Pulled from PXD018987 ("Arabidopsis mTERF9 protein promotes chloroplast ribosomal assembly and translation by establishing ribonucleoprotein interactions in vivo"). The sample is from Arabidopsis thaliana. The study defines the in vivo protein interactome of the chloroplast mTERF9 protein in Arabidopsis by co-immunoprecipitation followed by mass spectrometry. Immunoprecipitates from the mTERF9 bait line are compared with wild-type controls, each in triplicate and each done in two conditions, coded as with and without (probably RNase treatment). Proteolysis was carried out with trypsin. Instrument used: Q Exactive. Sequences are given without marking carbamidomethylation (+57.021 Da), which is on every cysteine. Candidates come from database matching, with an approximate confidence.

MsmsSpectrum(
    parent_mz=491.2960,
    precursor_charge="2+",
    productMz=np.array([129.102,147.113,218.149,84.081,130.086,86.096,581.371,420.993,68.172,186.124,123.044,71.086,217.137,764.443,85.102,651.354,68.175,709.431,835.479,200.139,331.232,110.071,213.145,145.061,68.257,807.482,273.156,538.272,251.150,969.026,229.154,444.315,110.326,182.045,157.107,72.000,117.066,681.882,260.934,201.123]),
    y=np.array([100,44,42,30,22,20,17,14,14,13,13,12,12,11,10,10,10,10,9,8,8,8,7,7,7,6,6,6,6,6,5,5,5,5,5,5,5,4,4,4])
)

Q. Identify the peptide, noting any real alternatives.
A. SGKQHLLAK
Probability: 0.99
Competing matches: -

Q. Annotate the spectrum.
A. 147.113 -> y1 +K, 218.149 -> y2 +A, 331.232 -> y3 +L, 444.315 -> y4 +L, 581.371 -> y5 +H, 709.431 -> y6 +Q, 145.061 -> b2 +SG, 273.156 -> b3 +K, 538.272 -> b5 +QH, 651.354 -> b6 +L, 764.443 -> b7 +L, 835.479 -> b8 +A, 129.102 -> y1-H2O, 130.086 -> y1-NH3, 200.139 -> y2-H2O, 201.123 -> y2-NH3, 117.066 -> a2, 807.482 -> a8, 186.124 -> internal GK, 251.150 -> internal HL, 84.081 -> immonium K-NH3, 86.096 -> immonium L/I, 110.071 -> immonium H

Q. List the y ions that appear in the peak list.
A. y1, y2, y3, y4, y5 and y6.

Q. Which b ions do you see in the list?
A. b2, b3, b5, b6, b7 and b8.